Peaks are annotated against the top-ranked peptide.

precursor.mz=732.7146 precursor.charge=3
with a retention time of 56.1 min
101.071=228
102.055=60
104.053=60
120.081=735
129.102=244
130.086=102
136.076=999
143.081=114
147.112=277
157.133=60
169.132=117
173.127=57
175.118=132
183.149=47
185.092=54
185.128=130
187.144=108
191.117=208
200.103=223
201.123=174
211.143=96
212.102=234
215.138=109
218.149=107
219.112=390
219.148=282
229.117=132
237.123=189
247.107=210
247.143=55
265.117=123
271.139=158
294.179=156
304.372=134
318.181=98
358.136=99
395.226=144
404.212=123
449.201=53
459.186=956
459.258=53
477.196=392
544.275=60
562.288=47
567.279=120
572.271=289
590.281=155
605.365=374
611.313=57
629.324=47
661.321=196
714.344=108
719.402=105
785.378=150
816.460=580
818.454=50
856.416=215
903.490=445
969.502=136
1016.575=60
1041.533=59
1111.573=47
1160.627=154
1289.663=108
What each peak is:
* 147.11 = y1 +K
* 294.18 = y2 +F
* 395.23 = y3 +T
* 605.37 = y5 +PI
* 719.40 = y6 +N
* 816.46 = y7 +P
* 903.49 = y8 +S
* 1016.58 = y9 +L
* 1160.63 = y11 +GS
* 1289.66 = y12 +E
* 477.20 = b4
* 590.28 = b5 +I
* 661.32 = b6 +A
* 129.10 = y1-H2O
* 130.09 = y1-NH3
* 358.14 = b3-H2O
* 459.19 = b4-H2O
* 572.27 = b5-H2O
* 185.09 = a2
* 449.20 = a4
* 562.29 = a5
* 157.13 = internal IA-CO
* 173.13 = internal SL-CO
* 183.15 = internal PI-CO
* 185.13 = internal IA
* 187.14 = internal TI-CO
* 191.12 = internal AF-CO
* 201.12 = internal SL
* 211.14 = internal PI
* 212.10 = internal PN
* 215.14 = internal TI
* 219.11 = internal AF
* 219.15 = internal FV-CO
* 229.12 = internal VE
* 237.12 = internal TY-CO
* 247.11 = internal TY-H2O
* 247.14 = internal FV
* 265.12 = internal TY
* 318.18 = internal AFV
* 459.26 = internal PITF
* 101.07 = immonium Q
* 102.06 = immonium E
* 120.08 = immonium F
* 136.08 = immonium Y
Proposed peptide: [Gln->pyro-Glu]-QTYTIAFVEGSLSPNPITFK, tentative, 50%; alternatively [Gln->pyro-Glu]-QTYTIAFVEGSLSPNPLTFK, tentative, 50%
Precursor neutral mass: 2195.122 Da

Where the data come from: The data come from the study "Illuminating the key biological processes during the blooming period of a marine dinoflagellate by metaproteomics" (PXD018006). organism=Prorocentrum donghaiense. Sample details: material: cells (field phytoplankton); setting: coastal sea, dinoflagellate bloom area; extract: tryptic peptides, high-pH reversed-phase fraction. Proteolysis was carried out with trypsin. Fragmentation was carried out by HCD, with Q Exactive HF as the instrument.